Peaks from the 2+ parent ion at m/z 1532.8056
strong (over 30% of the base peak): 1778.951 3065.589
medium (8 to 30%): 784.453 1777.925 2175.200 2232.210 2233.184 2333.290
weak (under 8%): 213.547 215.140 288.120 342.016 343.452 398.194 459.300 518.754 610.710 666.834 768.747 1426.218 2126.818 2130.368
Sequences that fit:
1. TIWGFQTGPLWGGFAQYTRLPEVNVVK | 60%
Neutral mass: 3063.597 Da
What each peak is: 215.140 (b2+), 459.300 (y4+), 784.453 (y7+), 1777.925 (y16+)

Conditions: Sampled organism(s): Nitrososphaera viennensis EN76. Sample conditions: strain: EN76; material: cells; treatment: copper limitation (TETA chelator); time: 13 days; extract: TRIzol protein extract. Proteolytic enzyme: trypsin. The instrument used was Q Exactive Plus. Processing: isotope clusters collapsed and converted to charge 1; other peaks left as measured.